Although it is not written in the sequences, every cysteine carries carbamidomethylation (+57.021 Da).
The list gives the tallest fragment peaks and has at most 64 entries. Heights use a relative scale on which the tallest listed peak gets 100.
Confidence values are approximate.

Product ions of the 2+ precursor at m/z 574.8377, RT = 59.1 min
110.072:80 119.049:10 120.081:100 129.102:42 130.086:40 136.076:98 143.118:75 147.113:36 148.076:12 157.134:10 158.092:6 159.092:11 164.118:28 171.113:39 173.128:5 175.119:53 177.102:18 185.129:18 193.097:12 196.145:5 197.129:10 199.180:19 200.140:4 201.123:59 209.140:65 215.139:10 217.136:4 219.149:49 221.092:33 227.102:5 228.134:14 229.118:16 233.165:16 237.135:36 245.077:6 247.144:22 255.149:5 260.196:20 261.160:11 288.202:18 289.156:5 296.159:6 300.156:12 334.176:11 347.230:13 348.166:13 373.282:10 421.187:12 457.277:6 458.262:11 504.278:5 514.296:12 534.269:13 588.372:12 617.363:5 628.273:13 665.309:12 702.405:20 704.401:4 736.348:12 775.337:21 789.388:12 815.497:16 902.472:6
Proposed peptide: YGIINLQSLK [confident, 99%]
Precursor mass error: +0.6 ppm
Bonds covered: 6 of 9
From protein: DDB1- and CUL4-associated factor 4 (DCAF4, Q8WV16)
Species: Homo sapiens
What each peak is:
- Imm-Y, 136.076
- y1-18, 129.102
- y1-17, 130.086
- y1, 147.113
- b2, 221.092
- y2, 260.196
- y7, 815.497
- y3, 347.230
- a2, 193.097
- y5, 588.372
- b3, 334.176
- y4-17, 458.262
- y4-18, 457.277

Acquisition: Derived from Homo sapiens. Recorded for this sample: strain: HEK293T; material: cells; genotype: control shRNA; treatment: RAD52-FLAG bait; extract: anti-FLAG immunoprecipitation. Digestion enzyme: trypsin. Mass spectrometer: Q Exactive. Fragmentation method: HCD.